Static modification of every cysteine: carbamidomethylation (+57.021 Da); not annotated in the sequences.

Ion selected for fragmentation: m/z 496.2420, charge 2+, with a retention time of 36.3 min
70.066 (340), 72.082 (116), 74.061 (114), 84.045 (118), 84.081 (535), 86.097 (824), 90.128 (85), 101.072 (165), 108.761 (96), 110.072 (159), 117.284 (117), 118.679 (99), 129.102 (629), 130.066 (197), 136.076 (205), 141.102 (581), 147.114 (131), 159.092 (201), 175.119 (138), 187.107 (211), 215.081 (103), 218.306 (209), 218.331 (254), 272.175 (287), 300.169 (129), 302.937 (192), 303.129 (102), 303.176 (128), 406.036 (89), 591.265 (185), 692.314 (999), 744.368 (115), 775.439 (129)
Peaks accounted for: 692.314 is y5; 86.097 is immonium L/I; 272.175 is a2; 159.092 is immonium W; 591.265 is y4; 101.072 is immonium Q; 175.119 is y1; 300.169 is b2; 303.176 is y2; 84.045 is immonium Q-NH3; 74.061 is immonium T
Rank 1: LWTQCQR (95%)
Modified residues: only the fixed ones
Formula: C42H66N14O12S
Theoretical neutral mass: 990.4705 Da
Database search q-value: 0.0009
Organism: Homo sapiens
Measured neutral mass: 990.469 Da
Order not shown by the fragments: L1-W2, Q4-C5

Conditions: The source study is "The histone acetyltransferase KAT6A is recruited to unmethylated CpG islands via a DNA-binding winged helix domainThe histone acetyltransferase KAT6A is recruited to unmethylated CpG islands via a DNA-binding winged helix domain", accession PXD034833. This sample is of Homo sapiens origin. Conditions of this sample: strain: HEK293; material: cells; extract: FLAG immunoprecipitation. Cleaved with trypsin. Instrument: Q Exactive HF; fragmentation: HCD.